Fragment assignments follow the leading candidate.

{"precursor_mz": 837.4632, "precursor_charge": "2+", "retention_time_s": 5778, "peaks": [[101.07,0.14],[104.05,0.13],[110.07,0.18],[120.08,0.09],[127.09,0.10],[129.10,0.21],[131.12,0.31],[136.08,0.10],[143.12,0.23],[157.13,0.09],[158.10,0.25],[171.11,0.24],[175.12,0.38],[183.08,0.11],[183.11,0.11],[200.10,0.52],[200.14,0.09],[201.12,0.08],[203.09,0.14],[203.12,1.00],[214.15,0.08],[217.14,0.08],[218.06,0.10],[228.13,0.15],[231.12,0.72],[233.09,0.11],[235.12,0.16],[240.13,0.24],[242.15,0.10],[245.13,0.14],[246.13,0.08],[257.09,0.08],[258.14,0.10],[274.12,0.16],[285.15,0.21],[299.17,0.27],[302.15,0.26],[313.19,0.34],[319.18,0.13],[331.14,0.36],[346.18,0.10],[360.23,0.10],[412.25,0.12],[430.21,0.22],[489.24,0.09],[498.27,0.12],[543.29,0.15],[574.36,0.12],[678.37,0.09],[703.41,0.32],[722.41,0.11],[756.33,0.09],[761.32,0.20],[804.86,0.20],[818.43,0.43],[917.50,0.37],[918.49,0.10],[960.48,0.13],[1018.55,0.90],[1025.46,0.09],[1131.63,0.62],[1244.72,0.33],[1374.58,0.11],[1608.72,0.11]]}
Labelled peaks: 175.12 -> y1 | 360.23 -> y3 | 574.36 -> y5 | 703.41 -> y6 | 818.43 -> y7 | 917.50 -> y8 | 1018.55 -> y9 | 1131.63 -> y10 | 1244.72 -> y11 | 722.41 -> y13(2+) | 231.12 -> b2 | 302.15 -> b3 | 430.21 -> b4 | 543.29 -> b5 | 678.37 -> y12-NH3(2+) | 203.12 -> a2 | 143.12 -> internal VA-CO | 171.11 -> internal VA | 183.11 -> internal TV-H2O | 200.10 -> internal AQ | 201.12 -> internal TV | 214.15 -> internal QL-CO | 242.15 -> internal QL | 299.17 -> internal VAQ | 313.19 -> internal AQL | 412.25 -> internal VAQL | 101.07 -> Q immonium | 104.05 -> M immonium
Proposed peptides:
* MVAQLLTVDETLGKR, 99%
Mods: none; Bonds covered: 11 of 14; Observed mass: 1672.912 Da; Order not shown by the fragments: M1-V2, T11-L12, G13-K14

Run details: The protease here was trypsin. The spectra come from Q Exactive, and fragmentation was by HCD.